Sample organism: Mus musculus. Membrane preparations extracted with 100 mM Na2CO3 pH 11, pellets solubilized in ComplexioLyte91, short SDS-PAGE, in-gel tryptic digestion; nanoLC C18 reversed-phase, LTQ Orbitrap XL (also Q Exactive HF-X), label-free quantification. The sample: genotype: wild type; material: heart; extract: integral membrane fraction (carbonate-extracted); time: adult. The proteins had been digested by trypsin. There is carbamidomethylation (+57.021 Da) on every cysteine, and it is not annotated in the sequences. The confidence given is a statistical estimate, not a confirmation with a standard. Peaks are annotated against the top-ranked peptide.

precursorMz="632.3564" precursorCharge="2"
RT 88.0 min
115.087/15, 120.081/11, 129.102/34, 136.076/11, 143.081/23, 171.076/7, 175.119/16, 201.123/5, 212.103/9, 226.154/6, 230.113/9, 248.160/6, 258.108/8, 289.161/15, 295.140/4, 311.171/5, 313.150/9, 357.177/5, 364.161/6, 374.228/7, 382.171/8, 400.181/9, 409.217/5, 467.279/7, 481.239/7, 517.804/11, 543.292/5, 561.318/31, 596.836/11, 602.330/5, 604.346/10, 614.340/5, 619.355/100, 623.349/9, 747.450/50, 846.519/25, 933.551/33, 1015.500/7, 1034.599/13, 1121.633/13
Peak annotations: 175.12 y1 +R, 409.22 y3 +FS, 619.36 y5 +PI, 747.45 y6 +K, 374.23 y6 2+, 846.52 y7 +V, 933.55 y8 +S, 467.28 y8 2+, 1034.60 y9 +T, 517.80 y9 2+, 1121.63 y10 +S, 561.32 y10 2+, 596.84 y11 2+ +A, 143.08 b2 +AA, 230.11 b3 +S, 602.33 y5-NH3, 212.10 b3-H2O, 313.15 b4-H2O, 400.18 b5-H2O, 115.09 a2, 623.35 parent-H2O 2+, 226.15 internal KP, 120.08 imm. F
Possible sequences:
1) AASTSVKPIFSR - 0.99
Monoisotopic mass: 1262.6983 Da
Error: -0.0 ppm
Share of listed intensity explained: 74%
Measured neutral mass: 1262.698 Da
Termini: one end was not made by the enzyme
Order not shown by the fragments: P8-I9, F10-S11